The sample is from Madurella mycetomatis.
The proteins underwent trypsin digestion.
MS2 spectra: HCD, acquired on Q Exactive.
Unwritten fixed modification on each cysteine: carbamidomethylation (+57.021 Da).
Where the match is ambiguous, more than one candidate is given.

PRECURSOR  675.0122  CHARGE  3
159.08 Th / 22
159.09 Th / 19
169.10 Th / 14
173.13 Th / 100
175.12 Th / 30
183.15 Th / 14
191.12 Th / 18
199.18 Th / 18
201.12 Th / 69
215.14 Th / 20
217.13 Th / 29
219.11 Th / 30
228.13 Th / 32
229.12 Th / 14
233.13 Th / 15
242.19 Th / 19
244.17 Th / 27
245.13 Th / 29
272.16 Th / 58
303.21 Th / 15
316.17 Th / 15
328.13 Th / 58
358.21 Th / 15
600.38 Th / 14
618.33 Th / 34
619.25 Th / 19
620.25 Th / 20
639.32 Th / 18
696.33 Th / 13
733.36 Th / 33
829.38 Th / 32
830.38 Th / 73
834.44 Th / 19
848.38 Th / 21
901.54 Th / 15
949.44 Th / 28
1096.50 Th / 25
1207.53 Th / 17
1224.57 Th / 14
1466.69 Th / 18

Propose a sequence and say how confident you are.
LKAPFLEQFTDDWEKR - 99%

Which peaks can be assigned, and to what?
m/z 175.12: y1+
m/z 303.21: y2+
m/z 618.33: y4+
m/z 733.36: y5+
m/z 848.38: y6+
m/z 949.44: y7+
m/z 1096.50: y8+
m/z 1224.57: y9+
m/z 1466.69: y11+
m/z 242.19: b2+
m/z 830.38: y6-H2O+
m/z 1207.53: y9-NH3+
m/z 316.17: int APF
m/z 358.21: int PFL
m/z 159.09: imm W